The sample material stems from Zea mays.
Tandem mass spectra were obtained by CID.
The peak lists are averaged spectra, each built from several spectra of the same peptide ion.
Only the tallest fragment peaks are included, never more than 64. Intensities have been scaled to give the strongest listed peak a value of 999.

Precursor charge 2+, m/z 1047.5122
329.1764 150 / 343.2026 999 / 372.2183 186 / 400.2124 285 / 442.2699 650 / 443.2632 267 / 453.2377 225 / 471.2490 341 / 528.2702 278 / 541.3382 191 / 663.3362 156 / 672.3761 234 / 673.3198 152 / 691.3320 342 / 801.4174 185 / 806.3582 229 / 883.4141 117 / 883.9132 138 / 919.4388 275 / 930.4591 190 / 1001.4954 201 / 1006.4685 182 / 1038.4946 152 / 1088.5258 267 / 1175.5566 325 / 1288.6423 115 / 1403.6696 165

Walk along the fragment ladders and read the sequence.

The precursor ion at m/z 1047.5122 carries charge 2+, so its neutral mass is 2093.010 Da.

Reading from the C-terminal end, the y series starts at water plus a proton (19.018):
y? 343.2026: +324.1848 = a stretch that the mass alone does not identify
y? 442.2699: +99.0673 = V
y? 541.3382: +99.0683 = V
y? 672.3761: +131.0379 = M
y? 801.4174: +129.0413 = E
y? 930.4591: +129.0417 = E
y? 1001.4954: +71.0363 = A
y? 1088.5258: +87.0304 = S
y? 1175.5566: +87.0308 = S
y? 1288.6423: +113.0857 = L/I
y? 1403.6696: +115.0273 = D
Last y ion to whole peptide (MH+): 690.35 = a stretch that the mass alone does not identify

For the b series, read from the N-terminus and start from a proton (1.007):
b? 329.1764: +328.1691 = a stretch that the mass alone does not identify
b? 400.2124: +71.0360 = A
b? 471.2490: +71.0366 = A
b? 528.2702: +57.0212 = G
b? 691.3320: +163.0618 = Y
b? 806.3582: +115.0262 = D
b? 919.4388: +113.0806 = L/I
b? 1006.4685: +87.0297 = S

From these steps alone: [gap 328.1691]AAGYDLSSAEEMVV[gap 324.1848]. Leu and Ile weigh the same, so both are written L.

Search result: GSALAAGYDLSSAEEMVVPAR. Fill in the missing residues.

GSAL accounts for the 328.1691 gap (calc. 328.175).
PAR accounts for the 324.1848 gap (calc. 324.191).
Whole peptide: calculated 2093.010 Da, measured 2093.010.

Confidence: very strong
Fragment assignments: b4 at 329.1764; y3 at 343.2026; a5 at 372.2183; b5 at 400.2124; y4 at 442.2699; b6-H2O at 453.2377; b6 at 471.2490; b7 at 528.2702; y5 at 541.3382; a8 at 663.3362; y6 at 672.3761; b8-H2O at 673.3198; b8 at 691.3320; y7 at 801.4174; b9 at 806.3582; y17++ at 883.4141; y17++ isotope at 883.9132; b10 at 919.4388; y8 at 930.4591; y9 at 1001.4954; b11 at 1006.4685; p-H2O++ at 1038.4946; y10 at 1088.5258; y11 at 1175.5566; y12 at 1288.6423; y13 at 1403.6696